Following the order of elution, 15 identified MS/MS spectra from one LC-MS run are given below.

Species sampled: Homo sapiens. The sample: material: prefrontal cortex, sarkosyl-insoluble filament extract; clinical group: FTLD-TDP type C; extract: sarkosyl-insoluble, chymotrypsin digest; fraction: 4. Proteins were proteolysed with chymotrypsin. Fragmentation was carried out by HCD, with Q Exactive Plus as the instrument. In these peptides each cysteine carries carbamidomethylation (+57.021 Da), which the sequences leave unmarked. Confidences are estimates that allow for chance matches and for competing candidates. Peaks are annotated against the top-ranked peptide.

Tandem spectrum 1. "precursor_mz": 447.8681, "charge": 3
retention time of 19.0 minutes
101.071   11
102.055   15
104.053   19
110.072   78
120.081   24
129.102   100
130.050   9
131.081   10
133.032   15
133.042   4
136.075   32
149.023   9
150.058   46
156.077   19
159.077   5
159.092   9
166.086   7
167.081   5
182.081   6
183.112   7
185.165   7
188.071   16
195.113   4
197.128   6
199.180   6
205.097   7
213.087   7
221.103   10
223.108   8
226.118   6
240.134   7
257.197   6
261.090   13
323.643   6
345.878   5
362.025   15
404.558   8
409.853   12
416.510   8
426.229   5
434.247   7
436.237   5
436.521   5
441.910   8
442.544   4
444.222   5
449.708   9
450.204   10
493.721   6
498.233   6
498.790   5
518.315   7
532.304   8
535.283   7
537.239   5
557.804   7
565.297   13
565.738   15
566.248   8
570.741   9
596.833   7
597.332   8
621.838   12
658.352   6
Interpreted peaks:
y1 205.10
y8++ 450.20
y9++ 493.72
y10++ 537.24
y12+++ 409.85
imm. E 102.06
imm. H 110.07
imm. W 159.09
Match: NPGSSERGSAGHW (90%)

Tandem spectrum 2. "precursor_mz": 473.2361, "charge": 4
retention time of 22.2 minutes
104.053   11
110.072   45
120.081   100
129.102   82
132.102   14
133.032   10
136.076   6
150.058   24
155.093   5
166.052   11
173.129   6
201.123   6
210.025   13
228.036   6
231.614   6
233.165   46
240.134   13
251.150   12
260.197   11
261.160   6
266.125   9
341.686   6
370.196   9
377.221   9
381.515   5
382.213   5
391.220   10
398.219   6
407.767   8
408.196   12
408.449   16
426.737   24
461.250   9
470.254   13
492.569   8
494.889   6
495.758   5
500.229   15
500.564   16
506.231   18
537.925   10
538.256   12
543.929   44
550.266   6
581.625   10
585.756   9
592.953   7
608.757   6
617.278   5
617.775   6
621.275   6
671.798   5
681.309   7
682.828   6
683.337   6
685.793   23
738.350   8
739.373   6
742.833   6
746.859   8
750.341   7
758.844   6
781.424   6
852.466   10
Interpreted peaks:
y1 132.10
y2 260.20
y11++ 682.83
y12++ 746.86
y13+++ 543.93
y13++++ 408.20
y14+++ 581.63
b2 261.16
b3 398.22
y12-NH3++ 738.35
b12-NH3++ 742.83
a2 233.17
imm. H 110.07
imm. F 120.08
y13++++ M+1 408.45
Match: FLHQSHEEREHAEKL (90%)

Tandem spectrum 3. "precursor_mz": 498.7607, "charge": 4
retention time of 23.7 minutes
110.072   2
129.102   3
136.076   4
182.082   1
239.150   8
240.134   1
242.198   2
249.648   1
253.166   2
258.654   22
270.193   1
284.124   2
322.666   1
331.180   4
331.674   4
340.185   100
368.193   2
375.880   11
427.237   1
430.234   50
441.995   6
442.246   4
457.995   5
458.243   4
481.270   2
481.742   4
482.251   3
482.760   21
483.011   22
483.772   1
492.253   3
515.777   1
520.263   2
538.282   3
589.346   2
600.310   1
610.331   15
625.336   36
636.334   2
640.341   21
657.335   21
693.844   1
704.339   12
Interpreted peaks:
y1 182.08
y5++ 340.19
y8++ 481.74
y9++ 538.28
y11+++ 430.23
y13+++ 492.25
b2 270.19
b6 704.34
b9++ 515.78
b12++ 657.34
y5-NH3++ 331.67
y11-NH3++ 636.33
y12-NH3++ 693.84
b2-NH3 253.17
b6-CH4SO 640.34
a2 242.20
precursor-CH4SO++++ 482.76
int(PAD) 284.12
imm. Y 136.08
precursor-CH4SO++++ M+1 483.01
Match: IRM(ox)TADGRLPADQRRGY (90%)

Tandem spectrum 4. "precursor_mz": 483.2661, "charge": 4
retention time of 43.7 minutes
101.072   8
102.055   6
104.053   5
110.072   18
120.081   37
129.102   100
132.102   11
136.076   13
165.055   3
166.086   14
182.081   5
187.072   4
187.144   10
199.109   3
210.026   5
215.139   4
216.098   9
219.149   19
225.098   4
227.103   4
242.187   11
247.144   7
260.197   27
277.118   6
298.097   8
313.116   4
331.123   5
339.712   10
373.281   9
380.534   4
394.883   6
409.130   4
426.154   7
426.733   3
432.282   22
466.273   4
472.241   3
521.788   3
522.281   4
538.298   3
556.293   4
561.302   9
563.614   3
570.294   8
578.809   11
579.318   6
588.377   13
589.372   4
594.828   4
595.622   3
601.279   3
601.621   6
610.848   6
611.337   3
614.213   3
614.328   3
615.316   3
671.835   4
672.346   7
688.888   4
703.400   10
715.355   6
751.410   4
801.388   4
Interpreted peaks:
y1 132.10
y2 260.20
y3 373.28
y3++ 187.14
y5 588.38
y6 703.40
b2 242.19
b4 466.27
b9++ 521.79
b10++ 578.81
b11++ 614.33
b12++ 671.84
b13++ 715.36
b5-H2O 611.34
b10-NH3++ 570.29
int(DSQ-H2O) 313.12
int(DSQ) 331.12
imm. Q 101.07
imm. E 102.06
imm. H 110.07
imm. Y 136.08
Match: IKSHYKVGENADSQIKL (99%)

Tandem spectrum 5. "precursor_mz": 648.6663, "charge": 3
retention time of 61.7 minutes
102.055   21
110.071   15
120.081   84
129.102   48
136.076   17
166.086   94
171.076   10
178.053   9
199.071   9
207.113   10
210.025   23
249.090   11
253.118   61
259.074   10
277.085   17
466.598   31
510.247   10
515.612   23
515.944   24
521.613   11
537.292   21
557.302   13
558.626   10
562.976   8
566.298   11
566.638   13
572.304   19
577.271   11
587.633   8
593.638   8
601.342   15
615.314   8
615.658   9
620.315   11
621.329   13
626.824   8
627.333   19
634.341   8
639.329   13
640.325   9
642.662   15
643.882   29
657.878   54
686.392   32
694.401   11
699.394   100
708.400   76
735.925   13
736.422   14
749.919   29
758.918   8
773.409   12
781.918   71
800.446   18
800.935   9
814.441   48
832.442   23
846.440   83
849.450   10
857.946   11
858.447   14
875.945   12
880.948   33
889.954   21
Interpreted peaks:
y1 166.09
y2 253.12
b12++ 657.88
b13++ 708.40
b14++ 781.92
b15++ 846.44
b16++ 889.95
b13-H2O++ 699.39
b14-NH3++ 773.41
b16-H2O++ 880.95
precursor-CH4SO+++ 627.33
precursor-H2O+++ 642.66
int(TM(ox)) 249.09
int(M(ox)E-H2O) 259.07
int(M(ox)E) 277.09
imm. E 102.06
imm. F 120.08
Match: KISRDRLSASSLTM(ox)ESF (90%)

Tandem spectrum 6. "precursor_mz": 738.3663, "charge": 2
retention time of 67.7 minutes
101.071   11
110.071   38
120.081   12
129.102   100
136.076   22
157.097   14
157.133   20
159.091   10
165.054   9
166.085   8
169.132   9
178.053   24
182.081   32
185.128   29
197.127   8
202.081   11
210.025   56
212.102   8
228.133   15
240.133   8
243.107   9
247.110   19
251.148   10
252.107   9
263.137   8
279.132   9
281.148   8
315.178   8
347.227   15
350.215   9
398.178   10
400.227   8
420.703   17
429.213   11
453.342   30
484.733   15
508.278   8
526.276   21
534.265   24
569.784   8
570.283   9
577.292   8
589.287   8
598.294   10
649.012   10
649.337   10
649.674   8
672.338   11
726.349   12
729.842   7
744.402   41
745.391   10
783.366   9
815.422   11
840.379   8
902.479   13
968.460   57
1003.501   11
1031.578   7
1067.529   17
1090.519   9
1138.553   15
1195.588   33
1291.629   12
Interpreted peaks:
y1 182.08
y2 281.15
b2 251.15
b3 350.22
b5 508.28
b7 726.35
b8 783.37
b9++ 420.70
b10 968.46
b10++ 484.73
b11 1067.53
b11++ 534.27
b12 1138.55
b12++ 569.78
b13 1195.59
b13++ 598.29
y2-H2O 263.14
b13-H2O++ 589.29
precursor-NH3++ 729.84
int(VAG) 228.13
int(GGQ) 243.11
imm. Q 101.07
imm. H 110.07
imm. Y 136.08
b12++ M+1 570.28
Match: HLVGTSMGGQVAGVY (99%)

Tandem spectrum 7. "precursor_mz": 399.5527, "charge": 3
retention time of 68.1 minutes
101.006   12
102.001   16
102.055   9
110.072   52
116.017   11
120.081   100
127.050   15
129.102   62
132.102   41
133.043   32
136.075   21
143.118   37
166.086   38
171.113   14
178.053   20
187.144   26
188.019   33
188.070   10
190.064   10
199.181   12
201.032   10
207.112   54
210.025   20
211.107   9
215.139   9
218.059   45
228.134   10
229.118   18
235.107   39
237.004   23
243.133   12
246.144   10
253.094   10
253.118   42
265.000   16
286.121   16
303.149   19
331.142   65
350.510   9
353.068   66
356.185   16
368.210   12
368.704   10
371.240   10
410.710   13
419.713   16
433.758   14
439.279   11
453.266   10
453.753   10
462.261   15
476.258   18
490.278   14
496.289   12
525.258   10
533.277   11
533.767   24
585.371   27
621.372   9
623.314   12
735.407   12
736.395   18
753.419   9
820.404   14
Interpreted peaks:
y1 132.10
y2 246.14
y4 496.29
y6 753.42
y7++ 433.76
b2 218.06
b3 331.14
b7++ 419.71
b8++ 476.26
b9++ 533.28
y2-H2O 228.13
y2-NH3 229.12
y6-H2O 735.41
y6-NH3 736.40
y6-H2O++ 368.21
y6-NH3++ 368.70
b7-H2O 820.40
b7-H2O++ 410.71
a1 133.04
a2 190.06
a3 303.15
imm. E 102.06
imm. H 110.07
Match: CGILEKHLNL (99%)

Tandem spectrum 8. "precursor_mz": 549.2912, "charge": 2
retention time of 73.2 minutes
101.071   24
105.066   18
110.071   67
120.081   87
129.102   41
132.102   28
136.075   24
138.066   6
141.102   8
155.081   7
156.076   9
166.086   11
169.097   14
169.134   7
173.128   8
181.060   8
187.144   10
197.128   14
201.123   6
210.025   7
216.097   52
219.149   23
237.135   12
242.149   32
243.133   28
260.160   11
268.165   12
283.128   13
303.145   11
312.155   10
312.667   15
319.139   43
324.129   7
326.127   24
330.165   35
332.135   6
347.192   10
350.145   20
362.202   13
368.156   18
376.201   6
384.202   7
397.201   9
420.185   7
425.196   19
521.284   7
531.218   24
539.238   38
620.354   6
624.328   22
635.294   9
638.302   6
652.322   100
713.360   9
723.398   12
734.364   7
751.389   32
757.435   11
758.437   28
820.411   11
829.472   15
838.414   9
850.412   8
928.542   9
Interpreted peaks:
y1 132.10
y2 260.16
y3 347.19
b3 326.13
b4 425.20
b5 539.24
b6 652.32
b7 751.39
b7++ 376.20
b8 838.41
y2-H2O 242.15
y2-NH3 243.13
y3-NH3 330.17
b6-NH3 635.29
b7-NH3 734.36
b8-H2O 820.41
a4 397.20
a6 624.33
a7 723.40
imm. Q 101.07
imm. H 110.07
Match: MGHVNIVSQL (99%)

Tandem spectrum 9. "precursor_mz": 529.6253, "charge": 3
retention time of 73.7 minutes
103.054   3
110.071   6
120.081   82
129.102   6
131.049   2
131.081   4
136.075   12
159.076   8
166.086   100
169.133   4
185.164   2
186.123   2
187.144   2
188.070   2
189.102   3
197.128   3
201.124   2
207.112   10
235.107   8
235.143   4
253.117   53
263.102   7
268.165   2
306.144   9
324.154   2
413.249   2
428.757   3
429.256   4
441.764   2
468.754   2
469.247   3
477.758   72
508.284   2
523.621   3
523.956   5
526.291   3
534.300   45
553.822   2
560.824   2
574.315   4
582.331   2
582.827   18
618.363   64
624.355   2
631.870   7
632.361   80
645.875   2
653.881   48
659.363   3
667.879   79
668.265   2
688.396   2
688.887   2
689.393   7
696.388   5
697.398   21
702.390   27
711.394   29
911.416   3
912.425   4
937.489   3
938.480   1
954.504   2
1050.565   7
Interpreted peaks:
y1 166.09
y2 253.12
y3 324.15
b8 954.50
b8++ 477.76
b9++ 534.30
b10++ 582.83
b11++ 632.36
b12++ 667.88
b13++ 711.39
y2-H2O 235.11
y3-H2O 306.14
b8-NH3 937.49
b8-H2O++ 468.75
b8-NH3++ 469.25
b9-NH3 1050.57
b10-NH3++ 574.32
b12-NH3++ 659.36
b13-H2O++ 702.39
a2 201.12
precursor-H2O+++ 523.62
int(AS-CO) 131.08
int(AS) 159.08
int(PV-CO) 169.13
int(PV) 197.13
int(PVA) 268.17
imm. F 120.08
Match: VERLRQGDLPVASF (90%)

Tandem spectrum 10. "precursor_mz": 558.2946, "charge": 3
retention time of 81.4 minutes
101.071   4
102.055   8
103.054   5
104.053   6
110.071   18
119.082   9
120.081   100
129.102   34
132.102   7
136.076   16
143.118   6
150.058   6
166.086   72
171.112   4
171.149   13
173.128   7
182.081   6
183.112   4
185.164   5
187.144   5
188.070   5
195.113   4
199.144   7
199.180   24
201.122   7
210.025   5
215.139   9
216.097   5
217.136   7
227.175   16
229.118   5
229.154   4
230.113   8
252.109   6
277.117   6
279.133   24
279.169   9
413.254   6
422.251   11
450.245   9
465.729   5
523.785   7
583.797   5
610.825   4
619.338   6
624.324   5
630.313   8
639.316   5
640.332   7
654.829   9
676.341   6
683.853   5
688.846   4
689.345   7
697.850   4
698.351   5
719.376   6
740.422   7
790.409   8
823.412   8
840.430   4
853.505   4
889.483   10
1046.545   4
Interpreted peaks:
y1 166.09
y2 279.17
b2 199.14
b4 450.25
b6 676.34
b7 823.41
b10++ 583.80
b12++ 697.85
b11-H2O++ 624.32
b12-H2O++ 688.85
b12-NH3++ 689.35
a2 171.15
a4 422.25
int(TV-CO) 173.13
int(TV-H2O) 183.11
int(TV) 201.12
int(NT) 216.10
int(VE) 229.12
int(NH) 252.11
int(EF) 277.12
imm. E 102.06
imm. H 110.07
imm. F 120.08
b12++ M+1 698.35
Match: VVNHPEFKNTVEIF (99%)

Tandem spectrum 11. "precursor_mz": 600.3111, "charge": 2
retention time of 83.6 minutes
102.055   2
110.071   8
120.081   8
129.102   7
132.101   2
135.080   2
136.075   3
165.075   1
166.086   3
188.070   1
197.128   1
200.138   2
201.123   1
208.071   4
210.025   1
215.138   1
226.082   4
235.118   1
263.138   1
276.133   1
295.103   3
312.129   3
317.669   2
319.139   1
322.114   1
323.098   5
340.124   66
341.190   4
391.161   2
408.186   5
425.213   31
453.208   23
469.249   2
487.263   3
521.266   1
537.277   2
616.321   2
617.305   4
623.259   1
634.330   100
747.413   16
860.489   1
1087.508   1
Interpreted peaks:
y1 166.09
y4 537.28
y5 634.33
y5++ 317.67
y6 747.41
y7 860.49
b2 226.08
b3 340.12
b4 453.21
y2-H2O 276.13
y5-H2O 616.32
y5-NH3 617.31
b2-H2O 208.07
b3-H2O 322.11
b3-NH3 323.10
a3 312.13
a4 425.21
int(PSR) 341.19
int(PSRQ) 469.25
imm. F 120.08
Match: (pyro)-QNNLLPSRQF (99%)

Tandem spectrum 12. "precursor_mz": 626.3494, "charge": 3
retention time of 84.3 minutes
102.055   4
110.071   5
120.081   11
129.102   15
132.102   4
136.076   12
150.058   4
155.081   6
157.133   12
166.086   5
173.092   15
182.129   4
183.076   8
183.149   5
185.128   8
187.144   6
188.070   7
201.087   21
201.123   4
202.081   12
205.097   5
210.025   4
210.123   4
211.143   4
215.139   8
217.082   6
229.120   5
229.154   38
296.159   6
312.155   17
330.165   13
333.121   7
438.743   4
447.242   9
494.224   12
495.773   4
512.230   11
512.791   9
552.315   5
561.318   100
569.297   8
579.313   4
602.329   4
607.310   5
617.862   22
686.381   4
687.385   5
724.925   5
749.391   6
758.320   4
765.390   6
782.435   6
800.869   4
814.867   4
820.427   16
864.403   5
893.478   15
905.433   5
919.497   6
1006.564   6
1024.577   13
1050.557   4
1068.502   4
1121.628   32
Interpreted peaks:
y1 132.10
y2 229.15
y9 1024.58
y9++ 512.79
y10 1121.63
y10++ 561.32
y11++ 617.86
y13++ 724.93
y14++ 782.44
b2 201.09
y2-H2O 211.14
y9-H2O 1006.56
y10-H2O++ 552.32
b2-H2O 183.08
b3-H2O 296.16
b5-H2O 512.23
a1 102.06
a2 173.09
int(AL-CO) 157.13
int(AL) 185.13
int(TI-CO) 187.14
int(TI) 215.14
int(DT) 217.08
int(LDT-H2O) 312.16
int(LDT) 330.17
Match: EALDTILPPTRPTDKPL (99%)

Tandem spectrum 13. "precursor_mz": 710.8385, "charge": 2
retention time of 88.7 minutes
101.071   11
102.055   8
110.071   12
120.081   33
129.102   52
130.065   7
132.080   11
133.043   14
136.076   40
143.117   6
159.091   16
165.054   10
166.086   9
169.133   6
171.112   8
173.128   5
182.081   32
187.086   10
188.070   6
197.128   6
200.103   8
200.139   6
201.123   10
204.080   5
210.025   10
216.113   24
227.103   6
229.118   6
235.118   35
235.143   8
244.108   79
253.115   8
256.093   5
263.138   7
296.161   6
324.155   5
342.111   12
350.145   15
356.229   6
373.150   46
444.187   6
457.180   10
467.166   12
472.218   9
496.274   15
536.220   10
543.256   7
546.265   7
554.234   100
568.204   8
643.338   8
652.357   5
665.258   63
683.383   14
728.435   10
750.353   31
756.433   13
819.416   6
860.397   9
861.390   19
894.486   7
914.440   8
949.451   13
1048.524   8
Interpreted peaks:
y3 457.18
y4 554.23
y6 750.35
y8 949.45
y9 1048.52
b2 244.11
b3 373.15
b4 472.22
b5 543.26
y1-H2O 187.09
y4-H2O 536.22
y7-H2O 860.40
y7-NH3 861.39
a2 216.11
int(PHD) 350.15
int(PVPHD) 546.27
imm. Q 101.07
imm. E 102.06
imm. H 110.07
imm. W 159.09
Match: GWEVAQPVPHDW (99%)

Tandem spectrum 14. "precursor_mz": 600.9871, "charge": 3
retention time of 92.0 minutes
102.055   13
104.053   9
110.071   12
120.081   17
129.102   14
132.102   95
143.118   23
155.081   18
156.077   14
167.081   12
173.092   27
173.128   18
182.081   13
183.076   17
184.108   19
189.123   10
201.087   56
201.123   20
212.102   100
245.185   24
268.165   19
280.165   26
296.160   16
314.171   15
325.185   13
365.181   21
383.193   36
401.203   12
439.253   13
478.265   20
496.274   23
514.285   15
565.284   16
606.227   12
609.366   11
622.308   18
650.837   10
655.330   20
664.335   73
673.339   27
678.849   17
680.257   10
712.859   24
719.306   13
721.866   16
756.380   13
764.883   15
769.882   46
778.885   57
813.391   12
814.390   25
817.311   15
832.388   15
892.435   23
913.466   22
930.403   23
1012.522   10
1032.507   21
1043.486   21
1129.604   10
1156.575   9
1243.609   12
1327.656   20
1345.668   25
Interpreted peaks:
y1 132.10
y2 245.19
b2 201.09
b3 314.17
b4 401.20
b5 514.29
b10 1129.60
b12 1345.67
b12++ 673.34
b13++ 721.87
b14++ 778.89
y6-NH3 655.33
y9-H2O 1043.49
y10-H2O 1156.58
b2-H2O 183.08
b3-H2O 296.16
b4-H2O 383.19
b5-H2O 496.27
b12-H2O 1327.66
b12-H2O++ 664.34
b13-H2O++ 712.86
b14-H2O++ 769.88
a1 102.06
a2 173.09
int(IS-CO) 173.13
int(PN-CO) 184.11
int(IS) 201.12
int(PN) 212.10
int(PNL) 325.19
imm. H 110.07
Match: EAISLIIHHDSEPNLL (99%)

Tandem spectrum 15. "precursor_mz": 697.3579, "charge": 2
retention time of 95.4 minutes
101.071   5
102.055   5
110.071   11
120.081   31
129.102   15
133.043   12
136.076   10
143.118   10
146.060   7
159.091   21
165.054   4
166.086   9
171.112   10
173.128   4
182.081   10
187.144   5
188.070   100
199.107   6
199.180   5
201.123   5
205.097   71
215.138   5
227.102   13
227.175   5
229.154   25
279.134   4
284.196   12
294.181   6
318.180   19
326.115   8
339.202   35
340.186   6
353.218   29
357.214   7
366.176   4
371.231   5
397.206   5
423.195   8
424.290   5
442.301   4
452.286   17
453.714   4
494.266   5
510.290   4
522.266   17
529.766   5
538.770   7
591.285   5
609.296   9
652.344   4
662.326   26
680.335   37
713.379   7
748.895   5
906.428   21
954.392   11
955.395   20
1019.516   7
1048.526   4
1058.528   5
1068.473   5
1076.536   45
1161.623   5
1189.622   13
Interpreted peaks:
y1 205.10
y2 318.18
b3 366.18
b4 423.20
b5 522.27
b6 609.30
b7 680.34
b9 906.43
b9++ 453.71
b10 1019.52
b11 1076.54
b11++ 538.77
b12 1189.62
b6-H2O 591.29
b7-H2O 662.33
b11-H2O 1058.53
b11-H2O++ 529.77
a2 201.12
a7 652.34
a12 1161.62
int(LG-CO) 143.12
int(LG) 171.11
int(PE-CO) 199.11
int(PE) 227.10
int(LGL) 284.20
int(PEL) 340.19
int(PELG) 397.21
int(PELGL) 510.29
imm. E 102.06
imm. H 110.07
imm. W 159.09
Match: LDHGVSAPELGLW (99%)